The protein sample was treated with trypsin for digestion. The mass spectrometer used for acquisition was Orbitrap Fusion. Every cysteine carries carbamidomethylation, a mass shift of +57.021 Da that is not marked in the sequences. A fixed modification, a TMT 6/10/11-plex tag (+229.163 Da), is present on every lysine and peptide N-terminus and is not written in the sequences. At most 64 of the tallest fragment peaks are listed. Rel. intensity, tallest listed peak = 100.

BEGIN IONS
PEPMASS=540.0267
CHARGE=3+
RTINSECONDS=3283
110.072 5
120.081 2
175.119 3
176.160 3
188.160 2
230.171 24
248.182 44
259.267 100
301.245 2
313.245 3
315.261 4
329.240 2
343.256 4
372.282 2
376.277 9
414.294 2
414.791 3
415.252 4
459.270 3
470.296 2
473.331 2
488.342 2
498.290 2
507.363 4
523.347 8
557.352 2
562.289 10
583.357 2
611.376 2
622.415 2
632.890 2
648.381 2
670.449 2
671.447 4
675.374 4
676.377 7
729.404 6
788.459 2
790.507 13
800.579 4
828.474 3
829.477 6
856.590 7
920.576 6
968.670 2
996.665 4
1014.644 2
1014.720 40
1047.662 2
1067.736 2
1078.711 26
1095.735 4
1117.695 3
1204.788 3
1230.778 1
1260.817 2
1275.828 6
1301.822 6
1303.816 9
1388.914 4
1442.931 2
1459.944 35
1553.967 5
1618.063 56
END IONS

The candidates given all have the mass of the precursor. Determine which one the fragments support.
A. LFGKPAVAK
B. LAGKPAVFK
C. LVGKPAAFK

Best fit: B
Matched b and y ions: 3 for A, 11 for B and 6 for C.

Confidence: near certain, 99%
Annotated peaks:
ion	m/z
imm. F	120.08
whole tag	230.17
a1	315.26
b1	343.26
y1	376.28
b2	414.29
b4++	414.79
y2	523.35
y3	622.42
y5	790.51
a6	968.67
b6	996.67
a7	1067.74
b7-NH3	1078.71
b7	1095.74
y7	1204.79
y8	1275.83
precursor	1618.06